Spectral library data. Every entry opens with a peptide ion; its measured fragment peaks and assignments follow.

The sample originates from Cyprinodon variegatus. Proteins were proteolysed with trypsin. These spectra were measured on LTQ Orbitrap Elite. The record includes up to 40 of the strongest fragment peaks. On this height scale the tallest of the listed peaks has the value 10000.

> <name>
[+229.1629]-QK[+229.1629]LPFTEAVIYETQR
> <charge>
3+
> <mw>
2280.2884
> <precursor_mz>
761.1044
120.081[1257] = F immonium
136.076[1227] = Y immonium
175.119[2915] = y1
230.170[8257] = whole tag
251.248[7544]
253.242[10000]
255.248[8359]
255.261[5625]
257.255[5176]
257.268[4146]
261.268[3892]
330.234[1344] = a1
344.249[2074]
358.228[1812] = b1
404.226[1703] = y3
546.256[989] = internal PFTEA
558.360[1002]
560.369[1613]
696.331[2307] = y5
715.490[5151] = b2
800.574[6187] = a3
809.416[2446] = y6
828.568[5933] = b3
908.479[1381] = y7
979.517[2308] = y8
1044.695[3069] = a5
1072.690[2627] = b5
1108.556[1808] = y9
1145.742[1522] = a6
1173.740[2426] = b6
1209.613[1106] = y10
1274.791[2374] = a7
1284.767[1022] = b7-H2O
1302.781[7593] = b7
1373.818[8276] = b8
1453.729[6855] = y12
1472.889[2883] = b9
1971.054[933]
1973.037[867]
2281.292[1924] = parent
END
Probability correct: 99%

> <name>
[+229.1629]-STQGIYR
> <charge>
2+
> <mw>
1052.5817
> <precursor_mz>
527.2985
112.087[670] = R-NH3 immonium
116.071[514]
136.076[3242] = Y immonium
158.093[569] = y1-NH3
175.119[3037] = y1
186.154[598]
206.093[726]
230.114[517]
230.171[2201] = whole tag
251.248[6353]
253.242[10000]
253.254[2362]
255.249[6206]
255.261[1855]
257.256[3728]
257.267[1095]
259.262[1458]
261.269[1465]
287.137[658] = internal TQG
321.156[1945] = y2-NH3
374.169[557]
418.251[642] = b2
429.090[565]
435.278[481]
444.601[521]
445.739[2883]
518.316[552] = a3
546.309[1216] = b3
603.330[6260] = b4
688.421[1836] = a5
716.415[1740] = b5
737.398[700] = y6
756.596[453]
824.425[1119]
827.291[610]
881.114[444]
881.455[808]
896.466[1283]
898.470[5820]
1053.588[6313] = parent
END
Probability correct: 98%

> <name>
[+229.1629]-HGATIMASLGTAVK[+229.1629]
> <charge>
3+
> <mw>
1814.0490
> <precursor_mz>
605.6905
104.053[1880] = M immonium
110.072[1448] = H immonium
120.081[953]
230.171[5669] = whole tag
248.181[1654]
251.248[8652]
253.242[7900]
255.249[10000]
255.261[5234]
257.255[3433]
257.268[2091]
259.262[2181]
261.269[3066]
272.107[880]
289.666[2242] = b4-H2O²⁺
298.672[2146] = b4²⁺
332.211[1289]
341.215[1635]
346.209[997] = b5-H2O²⁺
376.276[5659] = y1
424.252[851] = b2
445.954[3545]
475.345[4473] = y2
495.289[2522] = b3
546.383[2485] = y3
568.341[1041] = a4
578.326[1934] = b4-H2O
596.336[6064] = b4
647.431[1141] = y4
681.426[1621] = a5
686.442[1548] = y5-H2O
704.450[4441] = y5
709.421[7065] = b5
719.002[900]
840.461[1725] = b6
980.512[1186] = b8-H2O
1056.606[989]
1617.166[1185]
1719.110[831]
1786.702[1560]
END
Probability correct: 99%